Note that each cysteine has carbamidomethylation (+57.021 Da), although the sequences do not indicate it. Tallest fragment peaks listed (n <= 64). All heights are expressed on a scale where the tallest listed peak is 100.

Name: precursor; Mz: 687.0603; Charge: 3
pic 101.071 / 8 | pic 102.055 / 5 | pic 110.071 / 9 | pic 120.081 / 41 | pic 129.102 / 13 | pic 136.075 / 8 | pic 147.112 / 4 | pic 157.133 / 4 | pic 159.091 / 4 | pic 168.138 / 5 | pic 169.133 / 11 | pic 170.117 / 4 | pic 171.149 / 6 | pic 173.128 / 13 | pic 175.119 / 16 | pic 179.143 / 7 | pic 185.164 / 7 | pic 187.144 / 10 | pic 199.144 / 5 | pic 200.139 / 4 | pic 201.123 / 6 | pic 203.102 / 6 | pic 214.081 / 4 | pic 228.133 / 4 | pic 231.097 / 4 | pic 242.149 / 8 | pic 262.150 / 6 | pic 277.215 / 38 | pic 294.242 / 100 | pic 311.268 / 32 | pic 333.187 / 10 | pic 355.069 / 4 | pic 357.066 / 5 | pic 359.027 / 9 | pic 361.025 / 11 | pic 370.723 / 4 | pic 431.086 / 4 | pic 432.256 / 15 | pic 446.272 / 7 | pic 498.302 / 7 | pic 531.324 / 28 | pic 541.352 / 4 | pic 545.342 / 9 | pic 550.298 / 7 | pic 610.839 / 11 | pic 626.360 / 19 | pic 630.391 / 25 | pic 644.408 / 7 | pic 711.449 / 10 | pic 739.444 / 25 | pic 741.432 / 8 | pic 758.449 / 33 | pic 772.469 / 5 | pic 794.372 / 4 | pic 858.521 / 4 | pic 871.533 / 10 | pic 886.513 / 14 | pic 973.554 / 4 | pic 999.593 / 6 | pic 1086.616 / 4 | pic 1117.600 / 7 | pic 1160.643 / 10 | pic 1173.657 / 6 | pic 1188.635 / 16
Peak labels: y1 175.119 | y2 262.150 | y3 333.187 | y4 432.256 | y5 531.324 | y6 630.391 | y7 758.449 | y8 871.533 | y10 999.593 | y11 1086.616 | y12 1173.657 | b4 498.302 | b5 626.360 | b6 739.444 | b7 886.513 | b10 1117.600 | b11 1188.635 | y7-H2O++ 370.723 | b10-H2O++ 550.298 | a6 711.449 | a7 858.521 | a11 1160.643 | internal VV-CO 171.149 | internal VV 199.144 | internal QV-CO 200.139 | internal QV 228.133 | internal QL 242.149 | imm. Q 101.071 | imm. E 102.055 | imm. F 120.081
Hits:
1) RLVEQLFSSGAIQVVVASR (0.99)
Modified residues: none
Calculated mass: 2058.1586 Da
Mass error: +0.2 ppm
Bond coverage: 15 of 18
From protein: U5 small nuclear ribonucleoprotein 200 kDa helicase (SNRNP200, O75643)
Protein's organism: Homo sapiens
Measured neutral mass: 2058.159 Da
Order taken from the database: R1-E4

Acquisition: organism=Homo sapiens. Sample details: material: peripheral blood mononuclear cells; treatment: untreated control; extract: nuclear proteins; method: Q Exactive LC-MS/MS. Peptides were produced with trypsin as the protease. Peptide fragmentation: HCD.